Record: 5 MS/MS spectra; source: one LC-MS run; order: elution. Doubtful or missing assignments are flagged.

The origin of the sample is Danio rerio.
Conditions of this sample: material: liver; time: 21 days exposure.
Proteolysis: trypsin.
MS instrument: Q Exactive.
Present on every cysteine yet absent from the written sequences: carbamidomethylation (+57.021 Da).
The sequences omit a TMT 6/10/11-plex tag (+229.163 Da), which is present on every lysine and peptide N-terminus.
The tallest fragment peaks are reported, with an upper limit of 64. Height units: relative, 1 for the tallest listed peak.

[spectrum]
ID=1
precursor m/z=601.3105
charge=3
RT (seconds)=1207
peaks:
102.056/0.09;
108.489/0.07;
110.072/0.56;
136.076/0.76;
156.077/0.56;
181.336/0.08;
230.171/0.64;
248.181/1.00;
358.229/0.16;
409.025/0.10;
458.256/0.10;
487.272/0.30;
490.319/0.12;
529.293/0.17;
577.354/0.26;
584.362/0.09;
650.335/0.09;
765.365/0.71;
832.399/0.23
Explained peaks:
ion	m/z
immonium Y	136.076
whole tag	230.171
y3	577.354
b6	832.399
b3	529.293
y2	490.319
b2	458.256
Proposed sequence: NNASTDYDLSNK as its M+2 isotope, 0.90
Intensity explained: 37%; Bond coverage: 5 of 11; Order not shown by the fragments: N1-N2, S4-D6, Y7-L9, N11-K12

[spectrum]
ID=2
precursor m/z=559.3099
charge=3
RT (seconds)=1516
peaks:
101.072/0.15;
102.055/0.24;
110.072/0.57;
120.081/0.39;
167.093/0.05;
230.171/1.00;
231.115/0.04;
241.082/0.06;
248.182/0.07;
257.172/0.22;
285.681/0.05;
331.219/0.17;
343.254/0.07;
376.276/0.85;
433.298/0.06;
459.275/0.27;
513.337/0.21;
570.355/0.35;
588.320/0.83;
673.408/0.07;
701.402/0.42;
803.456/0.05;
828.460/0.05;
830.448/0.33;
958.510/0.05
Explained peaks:
ion	m/z
whole tag	230.171
y1	376.276
b3	588.320
immonium H	110.072
b4	701.402
immonium F	120.081
y3	570.355
b5	830.448
b2	459.275
immonium E	102.055
y2(2+)	257.172
y2	513.337
b1	331.219
immonium Q	101.072
a4	673.408
y5-17	828.460
b6	958.510
y3(2+)	285.681
Proposed sequence: TQELEQFGHK as its M+1 isotope, 0.99
Intensity explained: 94%; Bond coverage: 9 of 9; Order not shown by the fragments: none

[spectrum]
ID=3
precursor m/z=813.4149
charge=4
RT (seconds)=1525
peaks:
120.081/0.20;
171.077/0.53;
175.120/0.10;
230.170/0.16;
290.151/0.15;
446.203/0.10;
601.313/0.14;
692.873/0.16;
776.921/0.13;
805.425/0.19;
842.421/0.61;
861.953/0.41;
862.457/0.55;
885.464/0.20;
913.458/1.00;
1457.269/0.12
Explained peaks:
ion	m/z
b8	913.458
b7	842.421
y16(2+) iso1	862.457
internal P[+15.9949]G	171.077
y16(2+)	861.953
immonium F	120.081
a8	885.464
y15(2+)	805.425
y12(2+)	692.873
whole tag	230.170
y2	290.151
b4	601.313
y14(2+)	776.921
internal P[+15.9949]GFQ	446.203
y1	175.120
Proposed sequence: GEQGPSGAP[+15.9949]GFQGLP[+15.9949]GPAGPVGEAGKP[+15.9949]GDR, 0.35

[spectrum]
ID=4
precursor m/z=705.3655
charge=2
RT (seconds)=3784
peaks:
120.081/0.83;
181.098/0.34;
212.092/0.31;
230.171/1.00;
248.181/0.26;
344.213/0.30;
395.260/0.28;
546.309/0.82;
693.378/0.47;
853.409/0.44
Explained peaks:
ion	m/z
whole tag	230.171
immonium F	120.081
b3	546.309
b4	693.378
b5	853.409
b1	344.213
Proposed sequence: NTTFCPTINL, 0.85
Intensity explained: 77%; Bond coverage: 4 of 9; Order not shown by the fragments: P6-L10

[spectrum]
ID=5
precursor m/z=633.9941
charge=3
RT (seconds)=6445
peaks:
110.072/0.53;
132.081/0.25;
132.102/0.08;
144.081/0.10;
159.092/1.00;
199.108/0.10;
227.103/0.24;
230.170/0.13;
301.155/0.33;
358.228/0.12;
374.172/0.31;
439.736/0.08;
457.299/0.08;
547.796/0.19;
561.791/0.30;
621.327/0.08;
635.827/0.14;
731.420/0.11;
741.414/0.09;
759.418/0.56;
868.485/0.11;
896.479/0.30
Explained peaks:
ion	m/z
immonium W	159.092
b6	759.418
immonium H	110.072
internal PEF	374.172
b9(2+)	561.791
b7	896.479
internal PE	227.103
whole tag	230.170
b1	358.228
a6	731.420
a7	868.485
internal PE-28	199.108
b6-18	741.414
b2	457.299
b7-18(2+)	439.736
y1	132.102
Proposed sequence: QVGGTSHPEFALEWL, 0.85
Intensity explained: 79%; Bond coverage: 6 of 14; Order not shown by the fragments: G3-S6, P8-E9, F10-W14